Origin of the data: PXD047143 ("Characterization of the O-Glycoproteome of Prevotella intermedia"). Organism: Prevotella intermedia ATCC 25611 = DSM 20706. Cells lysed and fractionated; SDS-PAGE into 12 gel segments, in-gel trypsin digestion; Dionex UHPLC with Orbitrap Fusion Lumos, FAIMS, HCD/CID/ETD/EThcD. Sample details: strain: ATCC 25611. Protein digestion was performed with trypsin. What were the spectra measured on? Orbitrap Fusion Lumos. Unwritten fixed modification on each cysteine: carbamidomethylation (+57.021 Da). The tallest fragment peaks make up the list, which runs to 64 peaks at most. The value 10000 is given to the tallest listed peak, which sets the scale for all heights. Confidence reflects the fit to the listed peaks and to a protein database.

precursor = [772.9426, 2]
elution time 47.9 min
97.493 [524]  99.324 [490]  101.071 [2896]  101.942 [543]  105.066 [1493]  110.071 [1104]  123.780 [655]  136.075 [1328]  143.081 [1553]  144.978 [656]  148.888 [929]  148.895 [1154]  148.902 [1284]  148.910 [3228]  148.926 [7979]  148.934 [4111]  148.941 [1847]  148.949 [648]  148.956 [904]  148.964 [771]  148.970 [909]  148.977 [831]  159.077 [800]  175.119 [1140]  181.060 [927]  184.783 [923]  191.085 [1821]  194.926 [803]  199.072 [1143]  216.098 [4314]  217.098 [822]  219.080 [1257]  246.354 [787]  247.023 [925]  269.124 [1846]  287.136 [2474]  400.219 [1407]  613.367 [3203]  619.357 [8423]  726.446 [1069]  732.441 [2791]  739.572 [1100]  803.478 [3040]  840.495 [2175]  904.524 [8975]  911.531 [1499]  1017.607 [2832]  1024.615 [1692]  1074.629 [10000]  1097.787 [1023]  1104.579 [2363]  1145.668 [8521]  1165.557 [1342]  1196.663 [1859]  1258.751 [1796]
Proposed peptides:
  ASQLAGLTAIPAYIR, probability 99%
Modified residues: none | Calculated monoisotopic mass: 1543.8722 Da | Precursor mass error: -1.0 ppm | Precursor neutral mass: 1543.871 Da | Order not fixed by the main ion series: A1-S2, P11-I14
Identified fragments:
* 175.119 = y1 +R
* 619.357 = y5
* 732.441 = y6 +I
* 803.478 = y7 +A
* 904.524 = y8 +T
* 1017.607 = y9 +L
* 1074.629 = y10 +G
* 1145.668 = y11 +A
* 1258.751 = y12 +L
* 159.077 = b2 +AS
* 287.136 = b3 +Q
* 400.219 = b4 +L
* 269.124 = b3-H2O
* 216.098 = int SQ
* 101.071 = imm. Q
* 136.075 = imm. Y